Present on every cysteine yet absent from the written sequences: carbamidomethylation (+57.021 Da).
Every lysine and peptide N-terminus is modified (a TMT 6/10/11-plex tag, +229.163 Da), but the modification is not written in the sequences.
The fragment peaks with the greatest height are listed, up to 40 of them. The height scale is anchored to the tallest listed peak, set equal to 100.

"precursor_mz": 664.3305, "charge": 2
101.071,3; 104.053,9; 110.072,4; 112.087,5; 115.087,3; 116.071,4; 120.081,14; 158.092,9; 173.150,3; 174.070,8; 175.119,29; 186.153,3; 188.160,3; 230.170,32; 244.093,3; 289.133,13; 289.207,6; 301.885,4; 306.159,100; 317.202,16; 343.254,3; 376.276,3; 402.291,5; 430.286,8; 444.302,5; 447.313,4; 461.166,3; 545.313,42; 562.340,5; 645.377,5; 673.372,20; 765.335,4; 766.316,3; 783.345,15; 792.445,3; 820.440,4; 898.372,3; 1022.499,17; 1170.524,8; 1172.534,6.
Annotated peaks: 175.119 (y1) | 306.159 (y2) | 783.345 (y6) | 898.372 (y7) | 317.202 (b1) | 430.286 (b2) | 545.313 (b3) | 673.372 (b4) | 820.440 (b5) | 1022.499 (b7) | 158.092 (y1-NH3) | 289.133 (y2-NH3) | 765.335 (y6-H2O) | 766.316 (y6-NH3) | 289.207 (a1) | 402.291 (a2) | 645.377 (a4) | 792.445 (a5) | 244.093 (internal DQ) | 101.071 (immonium Q) | 104.053 (immonium M) | 112.087 (immonium R-NH3) | 120.081 (immonium F) | 230.170 (whole tag)
ID: SLDQFSDMR
Est. probability: 99%
Modified residues: only the fixed ones
Precursor mass error: +1.8 ppm
Explained intensity: 84%
Cleavages seen: 7 of 8
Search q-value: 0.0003
Protein match: LIM domain only 7 (Lmo7, A0AAQ4VMW3)
Position in protein: 1028-1036
Organism: Mus musculus
Precursor neutral mass: 1326.646 Da
Stretches of unproven order: S6-D7

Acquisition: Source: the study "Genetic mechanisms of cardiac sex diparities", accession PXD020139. Sample source (organism): Mus musculus. Proteins were digested with trypsin. For these measurements the instrument was Q Exactive HF and fragmentation was done by HCD.